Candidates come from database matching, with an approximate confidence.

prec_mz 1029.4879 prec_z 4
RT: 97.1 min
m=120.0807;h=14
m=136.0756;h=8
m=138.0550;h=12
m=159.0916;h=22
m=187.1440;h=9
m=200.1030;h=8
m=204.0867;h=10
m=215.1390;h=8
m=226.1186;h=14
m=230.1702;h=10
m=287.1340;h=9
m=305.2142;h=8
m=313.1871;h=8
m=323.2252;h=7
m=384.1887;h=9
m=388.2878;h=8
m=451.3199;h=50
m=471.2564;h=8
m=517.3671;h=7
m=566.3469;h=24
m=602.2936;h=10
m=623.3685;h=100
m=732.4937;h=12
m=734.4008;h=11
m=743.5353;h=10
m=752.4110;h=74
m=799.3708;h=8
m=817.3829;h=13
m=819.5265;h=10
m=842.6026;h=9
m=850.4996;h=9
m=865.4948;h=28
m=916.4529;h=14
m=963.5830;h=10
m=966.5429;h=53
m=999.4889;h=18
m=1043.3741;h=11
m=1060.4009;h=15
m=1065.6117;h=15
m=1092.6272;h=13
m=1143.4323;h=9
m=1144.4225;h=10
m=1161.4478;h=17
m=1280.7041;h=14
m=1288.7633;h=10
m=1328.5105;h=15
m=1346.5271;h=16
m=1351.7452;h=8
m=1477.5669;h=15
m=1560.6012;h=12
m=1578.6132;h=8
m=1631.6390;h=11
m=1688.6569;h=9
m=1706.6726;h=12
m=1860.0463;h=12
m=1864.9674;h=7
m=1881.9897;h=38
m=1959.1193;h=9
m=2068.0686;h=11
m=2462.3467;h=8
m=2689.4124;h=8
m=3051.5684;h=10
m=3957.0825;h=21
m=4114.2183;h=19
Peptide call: QAIDDDC(+57.02)NQTGQMTAGLLDWPQGTFASQVTLEGDK(+304.21), confident
Calculated mass: 4113.9220 Da
Precursor error: +0.1 ppm
Share of listed intensity explained: 71%
Bond coverage: 19 of 34
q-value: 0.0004
Protein match: Electron transfer flavoprotein subunit beta (Etfb, Q68FU3)
Protein positions: 125-159
Ion assignments:
623.3685,y3
752.4110,y4
966.5429,y6
451.3199,y1
1881.9897,y15
865.4948,y5
566.3469,y2
159.0916,immonium W
1161.4478,b10
1346.5271,b12
1065.6117,y7
1060.4009,b9
1328.5105,b12-H2O
1477.5669,b13
226.1186,internal PQ
120.0807,immonium F
1280.7041,y9
1560.6012,b14-H2O
1706.6726,b16
1631.6390,b15-H2O
1043.3741,b9-NH3
734.4008,y4-H2O
2068.0686,y16
602.2936,internal PQGTFA
1144.4225,b10-NH3
384.1887,internal PQGT
1688.6569,b16-H2O
187.1440,internal TL-CO
1143.4323,b10-H2O
287.1340,internal QTG
1351.7452,y10
200.1030,b2
305.2142,intact tag
313.1871,b3
215.1390,internal TL
1578.6132,b14
1864.9674,y15-NH3

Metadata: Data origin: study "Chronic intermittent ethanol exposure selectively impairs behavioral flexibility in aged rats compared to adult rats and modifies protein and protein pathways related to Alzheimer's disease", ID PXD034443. In terms of species, the sample is from Rattus norvegicus. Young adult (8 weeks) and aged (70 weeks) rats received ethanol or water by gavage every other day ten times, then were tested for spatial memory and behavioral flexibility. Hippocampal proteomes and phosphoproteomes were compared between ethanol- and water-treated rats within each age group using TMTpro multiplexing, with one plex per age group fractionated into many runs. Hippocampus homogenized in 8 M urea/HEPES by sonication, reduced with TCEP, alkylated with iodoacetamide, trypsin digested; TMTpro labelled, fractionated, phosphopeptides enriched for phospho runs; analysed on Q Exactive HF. Conditions of this sample: material: hippocampus; time: young adult (8 weeks old at start); tmt mix: ethanol gavage and water gavage rats; fraction: 18. Protease used: trypsin. Instrument used: Q Exactive HF.